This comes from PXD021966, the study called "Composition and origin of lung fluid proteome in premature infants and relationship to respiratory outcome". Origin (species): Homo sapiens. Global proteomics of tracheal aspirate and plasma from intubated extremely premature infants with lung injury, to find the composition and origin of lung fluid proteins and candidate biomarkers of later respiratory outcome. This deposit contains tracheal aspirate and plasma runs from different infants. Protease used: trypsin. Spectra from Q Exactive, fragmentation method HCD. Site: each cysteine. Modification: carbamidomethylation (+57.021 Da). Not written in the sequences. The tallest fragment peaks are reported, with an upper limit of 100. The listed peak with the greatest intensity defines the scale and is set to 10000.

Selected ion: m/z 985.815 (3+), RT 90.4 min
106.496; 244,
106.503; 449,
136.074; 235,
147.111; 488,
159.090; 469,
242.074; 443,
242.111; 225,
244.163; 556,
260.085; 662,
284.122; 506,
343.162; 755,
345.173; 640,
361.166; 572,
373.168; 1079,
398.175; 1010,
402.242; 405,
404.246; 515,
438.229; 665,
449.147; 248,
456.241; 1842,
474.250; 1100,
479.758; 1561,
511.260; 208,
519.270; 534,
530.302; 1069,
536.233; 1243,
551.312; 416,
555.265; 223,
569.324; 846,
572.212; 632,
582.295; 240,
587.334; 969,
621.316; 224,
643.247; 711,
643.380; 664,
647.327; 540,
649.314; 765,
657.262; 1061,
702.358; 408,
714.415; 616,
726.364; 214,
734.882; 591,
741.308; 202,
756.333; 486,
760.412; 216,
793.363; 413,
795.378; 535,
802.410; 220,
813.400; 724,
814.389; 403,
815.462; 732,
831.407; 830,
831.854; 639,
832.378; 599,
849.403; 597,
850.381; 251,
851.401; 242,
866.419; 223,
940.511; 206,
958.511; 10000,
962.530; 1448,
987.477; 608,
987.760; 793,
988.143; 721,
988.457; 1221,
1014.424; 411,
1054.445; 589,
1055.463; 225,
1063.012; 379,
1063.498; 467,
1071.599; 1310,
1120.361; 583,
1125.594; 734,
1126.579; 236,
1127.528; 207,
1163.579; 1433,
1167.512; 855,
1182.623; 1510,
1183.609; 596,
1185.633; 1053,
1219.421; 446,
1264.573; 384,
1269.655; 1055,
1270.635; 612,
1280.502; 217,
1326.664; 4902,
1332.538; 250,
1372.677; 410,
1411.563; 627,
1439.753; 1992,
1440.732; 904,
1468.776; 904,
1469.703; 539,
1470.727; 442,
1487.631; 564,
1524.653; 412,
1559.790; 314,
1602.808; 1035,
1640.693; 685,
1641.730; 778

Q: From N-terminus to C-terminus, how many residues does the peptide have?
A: 27 residues in total.

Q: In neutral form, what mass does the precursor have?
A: 2954.423 Da, i.e. (m/z − 1.00728) × 3.

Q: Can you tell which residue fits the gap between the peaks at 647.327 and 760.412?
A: Peak-to-peak difference 113.085; matches leucine or isoleucine (L/I), residue mass 113.084.

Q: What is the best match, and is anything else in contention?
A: STATLIDEPTEVDDPWNLPTLQDSGIK
Est. probability: 0.99

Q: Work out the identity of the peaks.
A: y1 (147.111), y4 (404.246), y5 (519.270), y6 (647.327), y7 (760.412), y9 (958.511), y9^2+ (479.758), y10 (1071.599), y11 (1185.633), y13 (1468.776), y13^2+ (734.882), y19^2+ (1063.012), y20^2+ (1127.528), b4 (361.166), b5 (474.250), b6 (587.334), b7 (702.358), b8 (831.407), y9-18 (940.511), y13-17^2+ (726.364), b3-18 (242.111), b4-18 (343.162), b5-18 (456.241), b6-18 (569.324), b8-18 (813.400), internal DSG-18 (242.074), internal DSG (260.085), internal DSGI (373.168), internal PWN (398.175), internal PWNL (511.260), internal PTEVDD (657.262), immonium W (159.090)

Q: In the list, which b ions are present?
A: b4, b5, b6, b7 and b8.

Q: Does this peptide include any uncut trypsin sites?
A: No missed sites.